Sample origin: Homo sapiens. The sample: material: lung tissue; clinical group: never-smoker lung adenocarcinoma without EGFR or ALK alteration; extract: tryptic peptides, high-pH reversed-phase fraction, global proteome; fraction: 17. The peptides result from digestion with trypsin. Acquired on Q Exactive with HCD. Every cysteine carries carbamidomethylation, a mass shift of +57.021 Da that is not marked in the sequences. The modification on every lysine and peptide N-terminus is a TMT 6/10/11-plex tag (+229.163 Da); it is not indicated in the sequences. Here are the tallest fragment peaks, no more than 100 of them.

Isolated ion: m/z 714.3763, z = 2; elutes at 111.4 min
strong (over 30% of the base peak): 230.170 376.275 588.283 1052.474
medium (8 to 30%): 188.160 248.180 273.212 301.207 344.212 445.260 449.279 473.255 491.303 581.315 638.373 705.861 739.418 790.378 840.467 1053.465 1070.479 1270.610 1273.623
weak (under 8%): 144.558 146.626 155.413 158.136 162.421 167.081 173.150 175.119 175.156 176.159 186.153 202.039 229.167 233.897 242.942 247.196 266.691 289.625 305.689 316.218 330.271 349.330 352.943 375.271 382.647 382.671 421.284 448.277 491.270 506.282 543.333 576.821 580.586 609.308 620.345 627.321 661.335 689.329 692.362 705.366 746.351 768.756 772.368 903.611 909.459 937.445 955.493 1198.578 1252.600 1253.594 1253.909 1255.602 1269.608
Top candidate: NEDTTFDK [very high, 99%]
Modifications: only the fixed ones
Molecular formula: C56[13C]8H100N12[15N]2O22
Monoisotopic mass: 1426.7346 Da
Error: +2.4 ppm
Cleavages seen: 7 of 7
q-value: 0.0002
Source protein: RNA helicase aquarius (AQR, O60306)
Residues: 393-400
Taxon: Homo sapiens
Order taken from the database: none
What each peak is:
230.170	cleaved tag
316.218	a1+
344.212	b1+
376.275	y1+
445.260	a2+
473.255	b2+
491.303	y2+
588.283	b3+
638.373	y3+
661.335	a4+
689.329	b4+
705.366	p-H2O++
705.861	p-NH3++
739.418	y4+
772.368	b5-H2O+
790.378	b5+
840.467	y5+
937.445	b6+
955.493	y6+
1052.474	b7+